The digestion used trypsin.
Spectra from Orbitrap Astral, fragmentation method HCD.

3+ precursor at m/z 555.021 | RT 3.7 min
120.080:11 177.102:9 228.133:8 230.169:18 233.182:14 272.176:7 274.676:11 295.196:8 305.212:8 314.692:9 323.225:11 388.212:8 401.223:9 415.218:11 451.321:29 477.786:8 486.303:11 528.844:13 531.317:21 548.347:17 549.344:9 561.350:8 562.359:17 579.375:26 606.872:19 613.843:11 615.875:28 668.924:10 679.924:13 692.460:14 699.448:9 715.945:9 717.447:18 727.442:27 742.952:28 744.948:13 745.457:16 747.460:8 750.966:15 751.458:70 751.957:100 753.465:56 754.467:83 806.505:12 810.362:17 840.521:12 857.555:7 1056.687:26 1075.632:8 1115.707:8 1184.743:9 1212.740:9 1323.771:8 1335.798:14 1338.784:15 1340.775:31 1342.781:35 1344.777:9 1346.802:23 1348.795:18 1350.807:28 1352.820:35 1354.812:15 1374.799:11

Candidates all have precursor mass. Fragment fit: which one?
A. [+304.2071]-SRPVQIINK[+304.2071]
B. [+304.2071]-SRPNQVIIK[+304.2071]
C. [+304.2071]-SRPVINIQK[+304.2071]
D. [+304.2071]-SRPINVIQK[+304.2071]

Select C ([+304.2071]-SRPVINIQK[+304.2071]).

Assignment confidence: 99%
What each peak is: 274.676 (b2²⁺), 305.212 (cleaved tag), 314.692 (b3-NH3²⁺), 451.321 (y1), 477.786 (b6-NH3²⁺), 486.303 (b6²⁺), 531.317 (b2-NH3), 548.347 (b2), 549.344 (p-NH3³⁺), 562.359 (y2-NH3), 579.375 (y2), 606.872 (b8²⁺), 692.460 (y3), 727.442 (b4-NH3), 806.505 (y4), 840.521 (b5-NH3), 857.555 (b5), 1115.707 (y7), 1184.743 (a8), 1212.740 (b8)